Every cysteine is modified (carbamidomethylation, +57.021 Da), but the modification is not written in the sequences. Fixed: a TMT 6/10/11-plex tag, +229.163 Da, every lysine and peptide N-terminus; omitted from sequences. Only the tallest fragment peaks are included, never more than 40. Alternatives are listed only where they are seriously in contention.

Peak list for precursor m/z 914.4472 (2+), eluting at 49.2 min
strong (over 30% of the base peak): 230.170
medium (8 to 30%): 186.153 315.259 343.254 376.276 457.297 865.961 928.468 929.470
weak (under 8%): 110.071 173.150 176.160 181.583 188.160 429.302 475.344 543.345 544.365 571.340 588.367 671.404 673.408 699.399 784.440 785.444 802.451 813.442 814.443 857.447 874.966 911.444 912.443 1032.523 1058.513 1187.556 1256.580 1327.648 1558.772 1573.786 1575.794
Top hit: LNNQNDEES(ph)VK, near certain
Precursor mass error: -1.0 ppm; Share of listed intensity explained: 71%; Bonds covered: 8 of 10; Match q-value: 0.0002; Organism: Plasmodium falciparum; Stretches of unproven order: E7-S9
Peak assignments: whole tag 230.170, y1 376.276, b1 343.254, a1 315.259, b2 457.297, b6 M+1 929.470, b6 928.468, b3 571.340, y2 475.344, y5-H3PO4 802.451, y4-H3PO4 673.408, b4 699.399, a3 543.345, y3-H3PO4 544.365, b6-NH3 M+1 912.443, b6-NH3 911.444, a5 785.444, a4 671.404, a2 429.302, b5 813.442

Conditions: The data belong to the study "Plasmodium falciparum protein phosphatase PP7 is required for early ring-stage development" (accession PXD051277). Species: Plasmodium falciparum 3D7. Sample conditions: strain: 3D7 DiCre PP7-HA:loxP; material: schizonts (saponin-lysed parasite pellet); medium: RPMI 1640 with Albumax II in human erythrocytes; extract: SMOAC phosphopeptide enrichment, basic reversed-phase fractionation; tmt channels: vehicle (DMSO) vs rapamycin-induced PP7 disruption, 5 each; fraction: fraction 4. The sample was digested using trypsin. The instrument was Orbitrap Eclipse, and the fragmentation method was HCD.